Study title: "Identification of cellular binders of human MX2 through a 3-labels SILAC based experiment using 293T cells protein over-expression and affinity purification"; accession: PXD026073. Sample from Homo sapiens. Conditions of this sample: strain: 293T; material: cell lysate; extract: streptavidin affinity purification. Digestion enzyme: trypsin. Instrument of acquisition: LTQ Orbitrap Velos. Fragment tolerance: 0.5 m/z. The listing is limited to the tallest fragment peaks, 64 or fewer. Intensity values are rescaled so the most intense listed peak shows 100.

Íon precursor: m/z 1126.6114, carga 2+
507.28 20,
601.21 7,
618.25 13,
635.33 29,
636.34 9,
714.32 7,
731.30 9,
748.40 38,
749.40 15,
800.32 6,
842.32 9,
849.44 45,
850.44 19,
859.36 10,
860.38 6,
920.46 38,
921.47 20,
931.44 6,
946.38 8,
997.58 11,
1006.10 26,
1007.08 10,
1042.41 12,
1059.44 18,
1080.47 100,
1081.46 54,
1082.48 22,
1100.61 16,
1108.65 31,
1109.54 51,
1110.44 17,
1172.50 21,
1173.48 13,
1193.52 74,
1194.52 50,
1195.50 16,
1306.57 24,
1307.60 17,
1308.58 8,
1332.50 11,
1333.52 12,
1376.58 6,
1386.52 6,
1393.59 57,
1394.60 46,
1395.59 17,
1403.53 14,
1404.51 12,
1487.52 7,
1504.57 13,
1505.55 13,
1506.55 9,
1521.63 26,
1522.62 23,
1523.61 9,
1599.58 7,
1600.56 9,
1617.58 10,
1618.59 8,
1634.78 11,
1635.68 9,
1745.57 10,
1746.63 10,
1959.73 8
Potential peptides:
* IQFNDLQSLLC[Carbamidomethyl]ATLQNVLR[Label:13C(6)] (confident)
Chemical formula: C92[13C]6H164N28O30S
Calculated monoisotopic mass: 2251.2090 Da
Cleavages seen: 12 of 18
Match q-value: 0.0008
Protein match: Importin subunit beta-1 (KPNB1, Q14974)
Protein positions: 575-593
Taxon: Homo sapiens
Precursor neutral mass: 2251.208 Da
Residues whose order the peaks leave open: I1-Q2, F3-D5, N16-R19
Labelled peaks: 507.28 (y4); 635.33 (y5); 748.40 (y6); 849.44 (y7); 920.46 (y8); 1080.47 (y9); 1193.52 (y10); 1306.57 (y11); 1393.59 (y12); 1521.63 (y13); 1634.78 (y14); 1006.10 (y17++); 731.30 (b6); 859.36 (b7); 946.38 (b8); 1059.44 (b9); 1172.50 (b10); 1332.50 (b11); 1403.53 (b12); 1504.57 (b13); 1617.58 (b14); 1376.58 (y12-NH3); 601.21 (b5-NH3); 714.32 (b6-NH3); 842.32 (b7-NH3); 1042.41 (b9-NH3); 1386.52 (b12-NH3); 1487.52 (b13-NH3); 1599.58 (b14-H2O); 618.25 (b5 or y5-NH3); 636.34 (y5 13C); 749.40 (y6 13C); 850.44 (y7 13C); 860.38 (b7 13C); 921.47 (y8 13C); 1081.46 (y9 13C); 1173.48 (b10 13C); 1194.52 (y10 13C); 1307.60 (y11 13C); 1394.60 (y12 13C); 1404.51 (b12 13C); 1505.55 (b13 13C); 1522.62 (y13 13C); 1618.59 (b14 13C); 1635.68 (y14 13C)